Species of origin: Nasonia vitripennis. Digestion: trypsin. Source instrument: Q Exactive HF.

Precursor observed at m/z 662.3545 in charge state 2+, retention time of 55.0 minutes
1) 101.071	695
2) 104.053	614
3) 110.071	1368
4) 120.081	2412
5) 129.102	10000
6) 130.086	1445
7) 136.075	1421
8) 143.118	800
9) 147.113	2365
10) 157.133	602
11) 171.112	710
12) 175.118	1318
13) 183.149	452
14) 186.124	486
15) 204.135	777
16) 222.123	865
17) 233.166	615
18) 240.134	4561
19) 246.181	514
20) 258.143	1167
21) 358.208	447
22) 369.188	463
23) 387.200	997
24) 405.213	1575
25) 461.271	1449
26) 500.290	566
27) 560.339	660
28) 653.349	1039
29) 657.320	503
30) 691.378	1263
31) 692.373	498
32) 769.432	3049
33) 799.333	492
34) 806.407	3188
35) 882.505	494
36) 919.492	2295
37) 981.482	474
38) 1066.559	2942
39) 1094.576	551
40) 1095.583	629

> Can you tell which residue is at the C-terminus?
Lysine (K)

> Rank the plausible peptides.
{"EKFIDMVSQVK": 0.99}

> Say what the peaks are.
101.071: Q immonium
104.053: M immonium
120.081: F immonium
129.102: y1-H2O
130.086: y1-NH3
147.113: y1
240.134: b2-H2O
246.181: y2
258.143: b2
387.200: b3-H2O
405.213: b3
461.271: y4
500.290: b4-H2O
560.339: y5
653.349: prec-H2O++
691.378: y6
806.407: y7
919.492: y8
1066.559: y9

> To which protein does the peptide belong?
T-complex protein 1 subunit epsilon (100115898, A0A7M7G6V9), residues 284 to 294.

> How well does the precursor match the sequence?
The theoretical m/z is 662.3525, which gives an error of +3.0 ppm.